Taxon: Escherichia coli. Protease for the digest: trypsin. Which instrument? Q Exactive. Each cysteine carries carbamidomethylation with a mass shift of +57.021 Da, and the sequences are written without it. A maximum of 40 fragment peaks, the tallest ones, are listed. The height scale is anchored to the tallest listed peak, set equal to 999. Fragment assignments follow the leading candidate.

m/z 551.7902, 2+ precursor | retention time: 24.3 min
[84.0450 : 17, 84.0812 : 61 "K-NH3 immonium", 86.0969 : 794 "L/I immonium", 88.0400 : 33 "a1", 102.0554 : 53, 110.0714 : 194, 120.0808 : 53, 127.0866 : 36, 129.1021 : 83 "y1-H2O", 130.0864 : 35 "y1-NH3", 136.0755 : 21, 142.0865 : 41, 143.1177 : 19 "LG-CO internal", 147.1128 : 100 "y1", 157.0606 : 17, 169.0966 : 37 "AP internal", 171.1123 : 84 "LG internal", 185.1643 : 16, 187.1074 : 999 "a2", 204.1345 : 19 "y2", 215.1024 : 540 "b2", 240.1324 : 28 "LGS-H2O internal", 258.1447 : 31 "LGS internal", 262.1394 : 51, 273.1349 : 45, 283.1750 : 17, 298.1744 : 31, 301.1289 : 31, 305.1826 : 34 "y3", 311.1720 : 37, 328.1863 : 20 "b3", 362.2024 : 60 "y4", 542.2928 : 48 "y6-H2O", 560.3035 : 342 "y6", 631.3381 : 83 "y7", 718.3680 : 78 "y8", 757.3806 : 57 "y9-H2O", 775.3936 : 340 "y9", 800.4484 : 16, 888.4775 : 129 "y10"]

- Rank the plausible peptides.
    DVLGSAPTGTGK, 0.99

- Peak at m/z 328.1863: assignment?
  The ion b3 accounts for m/z 328.1863: the first 3 residues (DVL), charge 1+.

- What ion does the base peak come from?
  The ion a2 accounts for m/z 187.1074: the first 2 residues (DV), charge 1+, minus CO.